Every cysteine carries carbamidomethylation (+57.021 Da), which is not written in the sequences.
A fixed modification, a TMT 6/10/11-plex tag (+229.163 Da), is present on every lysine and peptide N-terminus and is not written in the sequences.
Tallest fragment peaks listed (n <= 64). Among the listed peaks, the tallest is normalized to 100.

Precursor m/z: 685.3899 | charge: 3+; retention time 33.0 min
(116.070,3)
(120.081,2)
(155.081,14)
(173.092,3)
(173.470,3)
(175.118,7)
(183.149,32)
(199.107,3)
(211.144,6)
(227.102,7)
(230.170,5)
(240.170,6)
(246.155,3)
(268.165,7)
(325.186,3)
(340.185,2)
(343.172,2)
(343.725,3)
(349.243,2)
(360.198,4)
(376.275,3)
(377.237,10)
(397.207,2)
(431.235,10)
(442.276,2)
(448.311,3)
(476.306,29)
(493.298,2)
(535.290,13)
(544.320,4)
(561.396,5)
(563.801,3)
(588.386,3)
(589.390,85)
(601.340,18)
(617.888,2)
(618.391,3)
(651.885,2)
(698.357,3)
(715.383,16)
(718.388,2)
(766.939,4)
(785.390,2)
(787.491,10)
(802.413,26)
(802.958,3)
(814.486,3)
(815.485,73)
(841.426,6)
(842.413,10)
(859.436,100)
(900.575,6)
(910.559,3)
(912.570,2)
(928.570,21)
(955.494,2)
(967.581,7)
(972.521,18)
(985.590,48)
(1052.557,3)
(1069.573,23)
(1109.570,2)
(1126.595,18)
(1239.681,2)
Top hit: FVLPELGPIGSNGLANAR
Match probability: 99%
Could also be: none found
Mods: only the fixed ones
Calculated mass: 2053.1523 Da
Cleavages seen: 16 of 17
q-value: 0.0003
From protein: homogentisate 1,2-dioxygenase (CTHT_0044520, G0S946)
Stretches of unproven order: P4-E5
Explained peaks:
* 120.08 = imm. F
* 155.08 = GP internal
* 175.12 = y1
* 183.15 = LP-CO internal
* 199.11 = PE-CO internal
* 211.14 = LP internal
* 227.10 = PE internal
* 230.17 = cleaved tag
* 246.16 = y2
* 268.17 = LGP internal
* 325.19 = GPIG internal
* 340.19 = LPE internal
* 343.17 = y3-NH3
* 349.24 = a1
* 360.20 = y3
* 377.24 = b1
* 397.21 = PELG internal
* 431.24 = y4
* 448.31 = a2
* 476.31 = b2
* 535.29 = y11++
* 544.32 = y5
* 561.40 = a3
* 563.80 = y12++
* 589.39 = b3
* 601.34 = y6
* 698.36 = y7-NH3
* 715.38 = y7
* 785.39 = y8-NH3
* 787.49 = a5
* 802.41 = y8
* 815.49 = b5
* 841.43 = y9-H2O
* 842.41 = y9-NH3
* 859.44 = y9
* 900.58 = a6
* 910.56 = b6-H2O
* 928.57 = b6
* 955.49 = y10-NH3
* 967.58 = b7-H2O
* 972.52 = y10
* 985.59 = b7
* 1069.57 = y11
* 1109.57 = y12-NH3
* 1126.60 = y12
* 1239.68 = y13

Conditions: Sample from Thermochaetoides thermophila. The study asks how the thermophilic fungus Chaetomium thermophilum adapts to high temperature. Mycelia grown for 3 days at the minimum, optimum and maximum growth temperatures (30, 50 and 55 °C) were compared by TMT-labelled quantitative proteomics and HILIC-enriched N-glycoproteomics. Peptides were generated by digestion with trypsin. Peptides were fragmented with HCD and the spectra were recorded on Q Exactive Plus.